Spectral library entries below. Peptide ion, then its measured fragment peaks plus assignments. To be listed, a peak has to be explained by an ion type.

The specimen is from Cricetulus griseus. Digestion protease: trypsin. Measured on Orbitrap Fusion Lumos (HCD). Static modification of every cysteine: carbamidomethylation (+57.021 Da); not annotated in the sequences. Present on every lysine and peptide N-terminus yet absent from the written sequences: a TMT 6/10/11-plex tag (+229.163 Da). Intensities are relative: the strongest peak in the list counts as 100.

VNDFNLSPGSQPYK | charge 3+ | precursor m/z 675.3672
120.081: 17 [imm. F] | 136.076: 8 [imm. Y] | 155.082: 13 [internal PG] | 224.103: 7 [internal SPG-H2O] | 230.170: 89 [whole tag] | 242.114: 10 [internal SPG] | 301.244: 7 [a1] | 318.700: 9 [y3++] | 329.239: 10 [b1] | 370.173: 11 [internal PGSQ]
376.277: 99 [y1] | 443.282: 7 [b2] | 503.283: 4 [y7++] | 539.340: 26 [y2] | 558.309: 54 [b3] | 636.392: 100 [y3] | 677.383: 4 [a4] | 705.378: 26 [b4] | 747.425: 10 [y4-NH3] | 791.425: 13 [a5]
819.421: 77 [b5] | 851.482: 5 [y5] | 891.480: 4 [y6-NH3] | 904.510: 13 [a6] | 908.504: 7 [y6] | 932.505: 24 [b6] | 991.541: 9 [a7] | 1001.526: 11 [b7-H2O] | 1005.557: 18 [y7] | 1019.537: 23 [b7]
Match confidence: 99%

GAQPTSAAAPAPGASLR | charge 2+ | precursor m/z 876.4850
175.119: 31 [y1] | 226.119: 7 [internal QP] | 230.170: 58 [whole tag] | 259.197: 8 [a1] | 287.192: 21 [b1] | 330.234: 28 [a2] | 358.230: 57 [b2] | 426.236: 9 [internal PGASL] | 458.293: 49 [a3] | 486.288: 66 [b3]
583.320: 25 [y6-NH3] | 600.346: 19 [y6] | 684.388: 7 [b5] | 743.424: 8 [a6] | 751.408: 10 [y8-NH3] | 768.437: 35 [y8] | 771.419: 9 [b6] | 814.461: 7 [a7] | 839.474: 21 [y9] | 842.459: 19 [b7]
867.475: 7 [precursor-H2O++] | 867.970: 12 [precursor-NH3++] | 910.513: 23 [y10] | 913.495: 43 [b8] | 981.550: 13 [y11] | 984.532: 38 [b9] | 1068.581: 22 [y12] | 1152.626: 14 [b11] | 1169.631: 11 [y13] | 1266.683: 100 [y14]
1394.740: 15 [y15] | 1465.779: 10 [y16]
Match confidence: 99%

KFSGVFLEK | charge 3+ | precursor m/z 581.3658
120.081: 10 [imm. F] | 230.170: 100 [whole tag] | 294.218: 9 [b1++] | 367.753: 8 [b2++] | 376.276: 40 [y1] | 411.268: 15 [b3++] | 439.778: 30 [b4++] | 489.313: 31 [b5++] | 505.318: 25 [y2] | 562.847: 26 [b6++]
587.428: 6 [b1] | 618.402: 21 [y3] | 619.395: 5 [b7++] | 683.911: 6 [b8++] | 684.413: 8 [b8++ isotope] | 765.470: 23 [y4] | 878.549: 7 [b4] | 921.560: 6 [y6] | 949.624: 8 [a5] | 977.617: 12 [b5]
1124.687: 9 [b6] | 1155.663: 6 [y8]
Match confidence: 99%